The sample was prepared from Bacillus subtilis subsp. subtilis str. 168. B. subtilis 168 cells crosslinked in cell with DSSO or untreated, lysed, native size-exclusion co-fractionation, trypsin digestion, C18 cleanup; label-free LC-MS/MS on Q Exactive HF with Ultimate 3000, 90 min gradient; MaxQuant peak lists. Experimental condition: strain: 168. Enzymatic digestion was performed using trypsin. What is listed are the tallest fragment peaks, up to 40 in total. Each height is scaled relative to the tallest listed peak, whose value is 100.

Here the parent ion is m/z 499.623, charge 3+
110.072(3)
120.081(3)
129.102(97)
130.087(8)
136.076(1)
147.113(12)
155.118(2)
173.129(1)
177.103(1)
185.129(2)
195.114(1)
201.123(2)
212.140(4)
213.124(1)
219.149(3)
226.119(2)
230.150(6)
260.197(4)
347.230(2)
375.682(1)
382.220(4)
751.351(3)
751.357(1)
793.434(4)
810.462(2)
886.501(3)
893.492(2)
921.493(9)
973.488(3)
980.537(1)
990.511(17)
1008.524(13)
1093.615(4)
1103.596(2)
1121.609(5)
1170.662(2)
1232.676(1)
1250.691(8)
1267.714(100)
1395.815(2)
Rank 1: TKPQRPSLNQSIK (prob. 99%)
Elemental formula: C64H113N21O20 | Share of listed intensity explained: 75% | Cleavages seen: 7 of 12 | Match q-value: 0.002 | Protein: Cell division protein FtsZ (ftsZ, P17865) | Measured neutral mass: 1495.847 Da | Cleavage: one end was not made by the enzyme
Identified fragments: y11 at 1267.714, y1-H2O at 129.102, y1 at 147.113, y11-NH3 at 1250.691, y1-NH3 at 130.087, b2 at 230.150, internal PQR at 382.220, y2 at 260.197, b2-H2O at 212.140, y8 at 886.501, y10 at 1170.662, y3 at 347.230, y12 at 1395.815, internal SL at 201.123, internal PQ at 226.119, b2-NH3 at 213.124, internal SL-CO at 173.129